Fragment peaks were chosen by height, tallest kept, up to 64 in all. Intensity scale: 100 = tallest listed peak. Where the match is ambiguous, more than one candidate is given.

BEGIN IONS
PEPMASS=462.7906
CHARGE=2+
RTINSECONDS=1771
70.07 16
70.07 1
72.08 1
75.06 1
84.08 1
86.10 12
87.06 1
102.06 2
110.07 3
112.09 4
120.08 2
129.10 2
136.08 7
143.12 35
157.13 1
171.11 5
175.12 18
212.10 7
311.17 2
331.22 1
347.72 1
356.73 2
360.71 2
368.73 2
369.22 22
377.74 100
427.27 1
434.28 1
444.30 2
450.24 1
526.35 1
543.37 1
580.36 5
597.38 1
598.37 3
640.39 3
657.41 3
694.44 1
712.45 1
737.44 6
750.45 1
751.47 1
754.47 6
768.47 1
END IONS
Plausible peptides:
1. GIPNVLRR	99%
Elemental formula: C40H73N15O10
Theoretical neutral mass: 923.5665 Da
Precursor error: +0.2 ppm
Explained intensity: 87%
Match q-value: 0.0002
Source protein: Cytochrome b-c1 complex subunit 8 (Uqcrq, Q7TQ16)
Position in protein: 34-41
Species: Rattus norvegicus
Precursor neutral mass: 923.567 Da
Peak labels:
70.07 imm(P)
72.08 imm(V)
86.10 imm(L/I)
87.06 imm(N)
112.09 imm(R-NH3)
143.12 a2+
171.11 b2+
175.12 y1+
212.10 PN internal
311.17 PNV internal
331.22 y2+
369.22 y6-NH3++
377.74 y6++
427.27 y3-NH3+
434.28 y7++
444.30 y3+
526.35 y4-NH3+
543.37 y4+
580.36 PNVLR internal
640.39 y5-NH3+
657.41 y5+
737.44 y6-NH3+
750.45 b7+
754.47 y6+

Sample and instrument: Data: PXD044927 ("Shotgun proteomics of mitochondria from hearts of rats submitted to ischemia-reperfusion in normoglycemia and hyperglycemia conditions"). The sample was obtained from Rattus norvegicus. Experimental condition: material: cardiac mitochondria; treatment: ex vivo ischemia-reperfusion; medium: hyperglycemic Krebs-Henseleit buffer. The peptides come from proteins digested with trypsin. These spectra were measured on Q Exactive HF.